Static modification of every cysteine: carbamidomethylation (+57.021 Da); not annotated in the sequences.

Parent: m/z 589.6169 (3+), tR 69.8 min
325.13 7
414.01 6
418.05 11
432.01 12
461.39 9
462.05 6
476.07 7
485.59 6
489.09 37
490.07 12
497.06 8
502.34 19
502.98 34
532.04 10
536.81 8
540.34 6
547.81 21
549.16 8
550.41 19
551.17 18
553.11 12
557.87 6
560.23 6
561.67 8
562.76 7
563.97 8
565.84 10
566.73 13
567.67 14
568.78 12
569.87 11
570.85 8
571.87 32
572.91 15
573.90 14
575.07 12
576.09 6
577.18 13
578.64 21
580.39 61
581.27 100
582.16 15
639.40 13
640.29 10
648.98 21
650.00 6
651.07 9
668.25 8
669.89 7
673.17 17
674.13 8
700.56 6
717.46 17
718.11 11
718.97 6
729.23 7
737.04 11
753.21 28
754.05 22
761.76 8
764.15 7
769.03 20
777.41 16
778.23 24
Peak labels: 432.01 y3 +PCR, 489.09 y4 +G, 648.98 y5 +C, 497.06 y8²⁺ +ASW, 547.81 y9²⁺ +T, 673.17 b6, 668.25 b12²⁺, 490.07 y4 13C, 650.00 y5 13C, 674.13 b6 13C
Proposed peptide: LVVVDFTASWCGPCR
Confidence in the match: firm
Share of listed intensity explained: 16% | Precursor neutral mass: 1765.829 Da

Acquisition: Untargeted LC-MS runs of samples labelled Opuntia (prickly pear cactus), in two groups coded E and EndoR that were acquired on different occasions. Proteolysis: trypsin. The method of fragmentation was CID. Fragments were measured at unit resolution, so match them within 0.5 m/z.